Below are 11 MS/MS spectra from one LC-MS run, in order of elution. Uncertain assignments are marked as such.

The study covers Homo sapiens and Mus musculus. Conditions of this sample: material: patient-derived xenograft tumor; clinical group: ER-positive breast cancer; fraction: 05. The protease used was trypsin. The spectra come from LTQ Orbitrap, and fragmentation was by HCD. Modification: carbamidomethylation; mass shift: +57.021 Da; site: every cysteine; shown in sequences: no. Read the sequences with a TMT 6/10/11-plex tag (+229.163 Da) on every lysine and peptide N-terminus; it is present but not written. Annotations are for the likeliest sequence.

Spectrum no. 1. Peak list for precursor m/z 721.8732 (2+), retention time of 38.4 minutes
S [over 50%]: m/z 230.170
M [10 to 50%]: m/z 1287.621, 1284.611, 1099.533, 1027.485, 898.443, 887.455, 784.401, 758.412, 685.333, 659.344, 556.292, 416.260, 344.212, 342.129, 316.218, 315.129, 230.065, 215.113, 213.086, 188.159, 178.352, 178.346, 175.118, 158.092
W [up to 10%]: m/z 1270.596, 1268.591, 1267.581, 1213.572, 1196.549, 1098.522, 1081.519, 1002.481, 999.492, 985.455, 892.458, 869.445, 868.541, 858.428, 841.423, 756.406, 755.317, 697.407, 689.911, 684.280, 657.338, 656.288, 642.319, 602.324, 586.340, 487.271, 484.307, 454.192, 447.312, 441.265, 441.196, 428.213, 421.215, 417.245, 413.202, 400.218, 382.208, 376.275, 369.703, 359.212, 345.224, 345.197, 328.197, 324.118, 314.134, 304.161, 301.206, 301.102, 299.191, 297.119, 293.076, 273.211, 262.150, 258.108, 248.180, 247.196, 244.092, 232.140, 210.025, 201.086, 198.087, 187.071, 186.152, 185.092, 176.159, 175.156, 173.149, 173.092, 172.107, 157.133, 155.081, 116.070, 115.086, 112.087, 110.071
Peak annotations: nothing assigned
Possible sequences: not identified

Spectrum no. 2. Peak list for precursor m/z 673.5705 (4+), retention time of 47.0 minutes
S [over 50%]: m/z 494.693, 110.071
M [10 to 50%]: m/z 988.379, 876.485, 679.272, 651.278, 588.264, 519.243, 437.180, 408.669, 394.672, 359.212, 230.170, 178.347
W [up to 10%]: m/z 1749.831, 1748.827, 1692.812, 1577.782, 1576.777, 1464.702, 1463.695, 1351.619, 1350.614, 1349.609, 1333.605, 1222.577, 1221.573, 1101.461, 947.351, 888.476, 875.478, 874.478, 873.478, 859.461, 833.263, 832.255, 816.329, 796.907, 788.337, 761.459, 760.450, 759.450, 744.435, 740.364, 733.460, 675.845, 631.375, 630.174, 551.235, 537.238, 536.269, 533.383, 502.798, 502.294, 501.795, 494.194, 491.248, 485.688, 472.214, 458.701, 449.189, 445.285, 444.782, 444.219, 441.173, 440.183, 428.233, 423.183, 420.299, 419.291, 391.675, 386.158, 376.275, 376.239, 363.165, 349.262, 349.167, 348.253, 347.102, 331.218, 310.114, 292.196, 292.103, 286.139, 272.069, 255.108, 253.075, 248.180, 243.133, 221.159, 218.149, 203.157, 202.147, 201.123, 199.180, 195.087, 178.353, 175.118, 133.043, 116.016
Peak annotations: nothing assigned
Possible sequences: no confident match

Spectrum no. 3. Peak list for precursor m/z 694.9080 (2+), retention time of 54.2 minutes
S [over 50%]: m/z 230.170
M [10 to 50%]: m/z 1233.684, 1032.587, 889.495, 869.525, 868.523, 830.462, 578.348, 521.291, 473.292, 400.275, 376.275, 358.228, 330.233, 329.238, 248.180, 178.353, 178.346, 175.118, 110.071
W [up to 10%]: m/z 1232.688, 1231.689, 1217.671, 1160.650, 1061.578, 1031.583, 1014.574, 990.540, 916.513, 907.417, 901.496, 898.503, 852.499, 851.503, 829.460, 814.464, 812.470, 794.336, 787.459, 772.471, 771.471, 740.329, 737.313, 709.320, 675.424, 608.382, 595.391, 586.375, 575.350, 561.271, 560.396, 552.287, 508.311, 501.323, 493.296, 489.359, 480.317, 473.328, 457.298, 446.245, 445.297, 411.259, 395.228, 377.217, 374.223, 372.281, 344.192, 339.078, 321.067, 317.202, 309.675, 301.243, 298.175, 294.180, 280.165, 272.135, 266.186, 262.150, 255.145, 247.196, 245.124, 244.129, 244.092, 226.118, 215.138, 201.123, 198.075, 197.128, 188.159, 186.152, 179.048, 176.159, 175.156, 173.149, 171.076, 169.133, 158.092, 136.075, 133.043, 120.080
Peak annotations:
mz,ion
230.170,whole tag
358.228,b1
330.233,a1
521.291,b2
175.118,y1
868.523,y8
493.296,a2
395.228,int(PPVT)
294.180,int(PPV)
508.311,int(PPVTL)
158.092,y1-NH3
851.503,y8-NH3
245.124,y2-NH3
771.471,y7
136.075,imm. Y
262.150,y2
1031.583,y9
814.464,b5
298.175,int(PVT)
575.350,y5
411.259,int(PVTL)
280.165,int(PVT-H2O)
344.192,y3-NH3
Possible sequences:
  QYPPVTLVSR 85%
Molecular formula: C61[13C]4H106N15[15N]O17 | Monoisotopic mass: 1387.8026 Da | Cleavages seen: 6 of 9 | Organism: Homo sapiens

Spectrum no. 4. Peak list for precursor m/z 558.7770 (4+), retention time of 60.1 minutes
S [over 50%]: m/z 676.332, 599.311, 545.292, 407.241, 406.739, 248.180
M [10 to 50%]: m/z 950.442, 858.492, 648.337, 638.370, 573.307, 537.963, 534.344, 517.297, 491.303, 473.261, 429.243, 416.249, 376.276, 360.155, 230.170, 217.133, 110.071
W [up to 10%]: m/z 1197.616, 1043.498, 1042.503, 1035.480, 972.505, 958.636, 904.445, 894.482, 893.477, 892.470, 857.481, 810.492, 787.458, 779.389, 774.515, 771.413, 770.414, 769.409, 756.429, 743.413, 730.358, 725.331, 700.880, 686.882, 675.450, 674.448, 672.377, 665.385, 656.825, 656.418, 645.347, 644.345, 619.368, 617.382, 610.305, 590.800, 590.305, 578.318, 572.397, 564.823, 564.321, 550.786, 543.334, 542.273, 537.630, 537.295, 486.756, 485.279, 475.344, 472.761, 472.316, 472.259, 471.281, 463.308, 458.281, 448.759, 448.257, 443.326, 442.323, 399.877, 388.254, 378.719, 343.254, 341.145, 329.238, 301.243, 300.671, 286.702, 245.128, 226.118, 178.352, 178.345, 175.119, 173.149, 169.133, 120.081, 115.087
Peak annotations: nothing assigned
Possible sequences: unidentified

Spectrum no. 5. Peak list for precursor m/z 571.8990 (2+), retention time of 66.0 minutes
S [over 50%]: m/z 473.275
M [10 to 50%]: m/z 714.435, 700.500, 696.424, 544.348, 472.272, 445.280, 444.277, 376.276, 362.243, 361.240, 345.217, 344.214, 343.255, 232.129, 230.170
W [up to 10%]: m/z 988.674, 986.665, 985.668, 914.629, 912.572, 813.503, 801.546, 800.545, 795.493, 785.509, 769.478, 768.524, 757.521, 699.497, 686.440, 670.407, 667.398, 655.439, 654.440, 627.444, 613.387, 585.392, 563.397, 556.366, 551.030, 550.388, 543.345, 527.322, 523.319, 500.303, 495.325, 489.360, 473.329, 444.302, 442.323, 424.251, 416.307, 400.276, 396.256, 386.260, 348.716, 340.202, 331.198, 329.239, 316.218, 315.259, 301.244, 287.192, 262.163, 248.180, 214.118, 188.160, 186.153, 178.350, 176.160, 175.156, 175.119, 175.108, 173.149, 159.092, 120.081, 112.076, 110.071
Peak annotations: nothing assigned
Possible sequences: no peptide assigned

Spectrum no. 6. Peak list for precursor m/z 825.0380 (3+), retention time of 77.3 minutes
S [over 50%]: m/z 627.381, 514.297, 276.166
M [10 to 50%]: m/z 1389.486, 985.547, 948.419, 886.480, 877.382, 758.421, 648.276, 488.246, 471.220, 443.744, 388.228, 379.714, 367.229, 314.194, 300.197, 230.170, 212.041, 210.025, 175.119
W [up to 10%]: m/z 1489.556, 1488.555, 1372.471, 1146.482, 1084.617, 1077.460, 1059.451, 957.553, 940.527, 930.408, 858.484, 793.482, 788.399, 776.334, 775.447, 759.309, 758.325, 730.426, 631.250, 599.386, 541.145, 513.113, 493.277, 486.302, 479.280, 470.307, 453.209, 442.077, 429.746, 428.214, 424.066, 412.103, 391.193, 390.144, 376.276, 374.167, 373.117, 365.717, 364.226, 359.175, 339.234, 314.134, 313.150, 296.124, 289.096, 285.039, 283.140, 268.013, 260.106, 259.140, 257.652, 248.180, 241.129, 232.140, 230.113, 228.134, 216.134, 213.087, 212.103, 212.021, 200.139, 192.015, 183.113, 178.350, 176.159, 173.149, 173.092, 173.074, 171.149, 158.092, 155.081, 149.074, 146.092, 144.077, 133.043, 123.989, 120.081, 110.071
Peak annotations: nothing assigned
Possible sequences: unassigned

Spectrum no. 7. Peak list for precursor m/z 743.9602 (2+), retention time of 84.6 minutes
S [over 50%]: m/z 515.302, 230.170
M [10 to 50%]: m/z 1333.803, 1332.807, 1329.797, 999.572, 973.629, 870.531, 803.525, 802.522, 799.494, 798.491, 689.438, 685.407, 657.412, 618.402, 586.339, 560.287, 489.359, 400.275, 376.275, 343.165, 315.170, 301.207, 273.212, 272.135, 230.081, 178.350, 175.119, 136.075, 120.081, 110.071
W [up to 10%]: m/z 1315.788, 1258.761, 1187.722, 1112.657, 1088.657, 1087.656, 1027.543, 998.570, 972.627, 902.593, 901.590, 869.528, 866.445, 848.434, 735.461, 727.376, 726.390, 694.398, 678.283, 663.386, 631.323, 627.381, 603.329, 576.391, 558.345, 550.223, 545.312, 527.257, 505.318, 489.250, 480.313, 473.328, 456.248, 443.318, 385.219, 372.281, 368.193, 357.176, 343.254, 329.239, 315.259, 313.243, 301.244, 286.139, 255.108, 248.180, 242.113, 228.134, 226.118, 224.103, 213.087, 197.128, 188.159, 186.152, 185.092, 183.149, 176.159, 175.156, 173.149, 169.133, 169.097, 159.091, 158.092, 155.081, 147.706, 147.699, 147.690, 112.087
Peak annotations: nothing assigned
Possible sequences: unidentified

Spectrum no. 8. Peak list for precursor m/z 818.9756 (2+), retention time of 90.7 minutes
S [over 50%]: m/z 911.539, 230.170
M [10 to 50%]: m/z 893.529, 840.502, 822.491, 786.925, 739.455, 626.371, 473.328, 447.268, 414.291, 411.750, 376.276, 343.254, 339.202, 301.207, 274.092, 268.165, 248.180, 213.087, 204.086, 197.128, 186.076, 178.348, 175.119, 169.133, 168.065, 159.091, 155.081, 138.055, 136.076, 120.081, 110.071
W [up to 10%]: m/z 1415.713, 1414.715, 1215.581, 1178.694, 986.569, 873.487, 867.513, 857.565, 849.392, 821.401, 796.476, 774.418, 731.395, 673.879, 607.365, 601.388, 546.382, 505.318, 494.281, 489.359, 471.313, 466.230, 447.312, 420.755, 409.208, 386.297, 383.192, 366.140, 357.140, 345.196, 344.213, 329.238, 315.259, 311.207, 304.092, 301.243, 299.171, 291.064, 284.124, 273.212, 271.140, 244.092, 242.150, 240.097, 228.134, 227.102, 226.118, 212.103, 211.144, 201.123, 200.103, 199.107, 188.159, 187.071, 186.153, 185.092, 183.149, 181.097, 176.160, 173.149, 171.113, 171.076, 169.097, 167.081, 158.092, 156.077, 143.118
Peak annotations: nothing assigned
Possible sequences: unknown

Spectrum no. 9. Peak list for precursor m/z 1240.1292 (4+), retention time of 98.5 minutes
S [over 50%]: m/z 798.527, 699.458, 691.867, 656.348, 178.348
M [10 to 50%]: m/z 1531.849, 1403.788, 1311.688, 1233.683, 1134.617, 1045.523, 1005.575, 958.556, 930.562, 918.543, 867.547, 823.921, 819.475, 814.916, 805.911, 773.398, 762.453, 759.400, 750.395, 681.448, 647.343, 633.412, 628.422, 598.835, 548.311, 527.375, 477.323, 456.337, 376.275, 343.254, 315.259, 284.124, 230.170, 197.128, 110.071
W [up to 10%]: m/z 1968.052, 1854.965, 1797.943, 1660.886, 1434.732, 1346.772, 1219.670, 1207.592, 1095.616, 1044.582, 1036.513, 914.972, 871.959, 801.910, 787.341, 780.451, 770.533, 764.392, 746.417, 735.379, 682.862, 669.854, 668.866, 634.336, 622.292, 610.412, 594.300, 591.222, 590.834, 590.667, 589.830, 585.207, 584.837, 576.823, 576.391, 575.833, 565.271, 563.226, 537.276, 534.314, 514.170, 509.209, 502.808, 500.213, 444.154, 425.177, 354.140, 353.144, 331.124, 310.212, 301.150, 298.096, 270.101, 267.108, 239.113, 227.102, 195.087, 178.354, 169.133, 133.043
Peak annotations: nothing assigned
Possible sequences: no confident match

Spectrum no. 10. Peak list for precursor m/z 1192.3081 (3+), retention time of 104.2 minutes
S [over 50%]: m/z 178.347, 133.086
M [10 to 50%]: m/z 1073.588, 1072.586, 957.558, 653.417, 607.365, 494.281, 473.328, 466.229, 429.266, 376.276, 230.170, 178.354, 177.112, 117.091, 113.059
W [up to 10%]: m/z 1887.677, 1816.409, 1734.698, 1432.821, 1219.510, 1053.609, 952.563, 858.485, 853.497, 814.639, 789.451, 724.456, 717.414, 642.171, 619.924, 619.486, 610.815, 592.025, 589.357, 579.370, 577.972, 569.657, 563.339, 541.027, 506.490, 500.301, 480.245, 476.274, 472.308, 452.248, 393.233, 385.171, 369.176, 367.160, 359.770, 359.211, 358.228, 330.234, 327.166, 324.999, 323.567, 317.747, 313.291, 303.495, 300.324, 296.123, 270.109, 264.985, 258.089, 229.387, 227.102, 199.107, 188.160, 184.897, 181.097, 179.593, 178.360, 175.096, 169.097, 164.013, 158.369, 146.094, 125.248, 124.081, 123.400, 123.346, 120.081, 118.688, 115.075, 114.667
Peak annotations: nothing assigned
Possible sequences: none found

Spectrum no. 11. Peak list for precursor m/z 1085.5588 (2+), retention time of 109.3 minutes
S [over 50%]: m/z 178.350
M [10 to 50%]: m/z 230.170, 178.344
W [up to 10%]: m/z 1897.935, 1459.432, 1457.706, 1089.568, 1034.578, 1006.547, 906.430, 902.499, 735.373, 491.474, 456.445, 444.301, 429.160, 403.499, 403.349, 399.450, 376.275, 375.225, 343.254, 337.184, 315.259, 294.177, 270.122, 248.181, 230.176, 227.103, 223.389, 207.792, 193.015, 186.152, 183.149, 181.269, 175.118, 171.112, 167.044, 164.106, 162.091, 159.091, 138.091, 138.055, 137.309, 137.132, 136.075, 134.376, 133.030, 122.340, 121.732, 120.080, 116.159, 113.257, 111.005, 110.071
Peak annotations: nothing assigned
Possible sequences: none found